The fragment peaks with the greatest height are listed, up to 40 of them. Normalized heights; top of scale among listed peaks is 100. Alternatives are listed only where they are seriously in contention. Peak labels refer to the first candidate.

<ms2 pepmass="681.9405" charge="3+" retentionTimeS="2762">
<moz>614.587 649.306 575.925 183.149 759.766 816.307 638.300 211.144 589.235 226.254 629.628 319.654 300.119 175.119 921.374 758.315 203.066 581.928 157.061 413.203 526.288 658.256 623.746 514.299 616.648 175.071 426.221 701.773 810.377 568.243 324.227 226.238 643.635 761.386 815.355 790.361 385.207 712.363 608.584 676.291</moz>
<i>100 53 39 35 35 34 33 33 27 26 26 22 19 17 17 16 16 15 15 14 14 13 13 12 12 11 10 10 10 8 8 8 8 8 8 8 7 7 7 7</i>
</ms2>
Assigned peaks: 175.071: a2; 175.119: y1; 203.066: b2; 300.119: b3; 319.654: y5(2+); 324.227: int(PLL); 385.207: a4; 413.203: b4; 426.221: y3; 526.288: b5; 589.235: y10(2+); 614.587: y16(3+); 623.746: y11-H3PO4(2+); 638.300: y5; 759.766: y13(2+); 816.307: y14(2+); 921.374: y16(2+)
Possible identities:
1. SDPLLSSS[+79.9663]PSSST[+79.9663]PDNHR - outside chance
2. SDPLLSSS[+79.9663]PSSS[+79.9663]TPDNHR - outside chance
3. SDPLLSSS[+79.9663]PSS[+79.9663]STPDNHR - outside chance
4. SDPLLSSS[+79.9663]PS[+79.9663]SSTPDNHR - outside chance
Same sequence; the site is what is uncertain.
Precursor neutral mass: 2042.800 Da

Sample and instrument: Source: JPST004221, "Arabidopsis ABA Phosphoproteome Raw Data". The analysed material came from Arabidopsis thaliana. Conditions of this sample: strain: Col-0; genotype: wild type; material: root; treatment: abscisic acid (ABA); dose: 50 µM; time: 0 min; extract: phosphopeptide enrichment (HAMMOC). Digestion enzyme: trypsin. Acquired on Q Exactive with HCD.